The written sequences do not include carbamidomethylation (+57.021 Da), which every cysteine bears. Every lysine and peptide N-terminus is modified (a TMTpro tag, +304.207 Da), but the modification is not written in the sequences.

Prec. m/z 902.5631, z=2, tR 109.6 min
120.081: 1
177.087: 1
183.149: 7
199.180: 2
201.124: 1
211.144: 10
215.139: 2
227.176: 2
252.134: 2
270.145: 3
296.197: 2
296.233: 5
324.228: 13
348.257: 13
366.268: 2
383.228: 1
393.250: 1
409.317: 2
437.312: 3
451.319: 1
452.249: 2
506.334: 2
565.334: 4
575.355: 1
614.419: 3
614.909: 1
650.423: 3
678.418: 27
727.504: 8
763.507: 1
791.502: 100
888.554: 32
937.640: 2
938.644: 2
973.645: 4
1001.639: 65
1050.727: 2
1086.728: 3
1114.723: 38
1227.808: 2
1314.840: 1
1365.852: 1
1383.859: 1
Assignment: M(+15.99)LILPLIISSLITG (high, 99%)
Calculated monoisotopic mass: 1803.1116 Da; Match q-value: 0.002; Neutral mass: 1803.112 Da; Order not fixed by the main ion series: S10-I12, T13-G14
Marked peaks:
b_4 791.502
b_6 1001.639
b_7 1114.723
b_5 888.554
b_3 678.418
int(ILP) 324.228
int(LP) 211.144
b_4-CH4SO 727.504
int(LP-CO) 183.149
a_6 973.645
b_2 565.334
int(LILP) 437.312
a_3 650.423
b_3-CH4SO 614.419
a_7 1086.728
int(IT) 215.139
b_7-CH4SO 1050.727
int(LI-CO) 199.180
b_8 1227.808
b_6-CH4SO isotope 938.644
int(LI) 227.176
b_1 452.249
b_6-CH4SO 937.640
int(IS) 201.124
b_10-H2O 1383.859
a_4 763.507
y_2 177.087
b_9 1314.840

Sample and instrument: Species of origin: Rattus norvegicus. Conditions of this sample: material: hippocampus; time: aged (70 weeks old at start); tmt mix: ethanol gavage and water gavage rats; fraction: 16. Digest: trypsin. The instrument in this experiment was Q Exactive HF.